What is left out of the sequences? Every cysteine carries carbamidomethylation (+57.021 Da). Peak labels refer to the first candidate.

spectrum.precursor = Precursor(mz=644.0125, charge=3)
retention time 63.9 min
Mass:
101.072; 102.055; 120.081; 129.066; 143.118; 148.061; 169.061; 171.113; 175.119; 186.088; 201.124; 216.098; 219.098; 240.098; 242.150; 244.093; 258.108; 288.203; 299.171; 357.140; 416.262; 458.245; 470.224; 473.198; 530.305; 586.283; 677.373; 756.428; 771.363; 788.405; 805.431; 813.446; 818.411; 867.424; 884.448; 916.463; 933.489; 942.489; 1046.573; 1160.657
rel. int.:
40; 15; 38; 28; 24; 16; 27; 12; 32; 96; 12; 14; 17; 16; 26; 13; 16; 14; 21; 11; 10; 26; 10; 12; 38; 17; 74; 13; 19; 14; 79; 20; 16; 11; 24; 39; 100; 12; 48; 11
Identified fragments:
101.072: immonium Q
102.055: immonium E
120.081: immonium F
169.061: b2-NH3
175.119: y1
186.088: b2
201.124: internal LS
216.098: internal SQ
240.098: internal QE-H2O
242.150: internal QL
258.108: internal QE
288.203: y2
299.171: b3
416.262: y3
473.198: internal SQEQ
530.305: y4
677.373: y5
771.363: b7
788.405: y6-NH3
805.431: y6
867.424: b8-NH3
884.448: b8
916.463: y7-NH3
933.489: y7
1046.573: y8
Match: GQLSQEQIIQQFNQLR
P(correct): 99%
Theoretical neutral mass: 1929.0068 Da | Precursor mass error: +4.6 ppm | Share of listed intensity explained: 77% | Bond coverage: 11 of 15 | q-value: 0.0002 | From protein: Prefoldin subunit 2-like (LOC116291825, A0A6P8HEP8) | Protein positions: 14-29 | Order not shown by the fragments: G1-Q2, S4-Q7

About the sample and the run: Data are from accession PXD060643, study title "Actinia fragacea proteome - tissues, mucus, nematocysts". This sample is of Actinia fragacea origin. Sample conditions: extract: SDT buffer protein extract, trypsin digest. Peptides were produced with trypsin as the protease. MS2 spectra: HCD, acquired on Q Exactive HF.